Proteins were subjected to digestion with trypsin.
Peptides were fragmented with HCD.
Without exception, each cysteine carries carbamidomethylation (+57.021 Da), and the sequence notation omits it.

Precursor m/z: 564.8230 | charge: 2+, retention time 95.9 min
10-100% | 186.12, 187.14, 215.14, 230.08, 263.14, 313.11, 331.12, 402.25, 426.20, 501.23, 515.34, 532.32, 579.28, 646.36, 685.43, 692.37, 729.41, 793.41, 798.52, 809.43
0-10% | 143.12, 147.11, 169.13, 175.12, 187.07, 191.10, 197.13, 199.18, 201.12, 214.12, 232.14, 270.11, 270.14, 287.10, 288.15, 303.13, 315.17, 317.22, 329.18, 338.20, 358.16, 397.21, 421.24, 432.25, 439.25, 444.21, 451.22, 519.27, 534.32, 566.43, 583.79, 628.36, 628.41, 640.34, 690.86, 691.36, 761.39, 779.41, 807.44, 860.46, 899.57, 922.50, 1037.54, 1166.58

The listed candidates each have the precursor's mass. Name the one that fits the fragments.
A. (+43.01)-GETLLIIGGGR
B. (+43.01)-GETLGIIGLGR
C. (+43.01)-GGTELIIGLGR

Final answer: B, (+43.01)-GETLGIIGLGR. Counting the matched b and y ions gives 8 for A, 11 for B and 6 for C.

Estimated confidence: 99%
Assignments:
ion	m/z
y7	685.43
b3-H2O	313.11
int(TL-CO)	187.14
y4	402.25
b3	331.12
b5	501.23
y8	798.52
b4-H2O	426.20
int(TL)	215.14
b2	230.08
int(TL-H2O)	197.13
y6	628.41
b4	444.21
y9	899.57
y2	232.14
y1	175.12
a3	303.13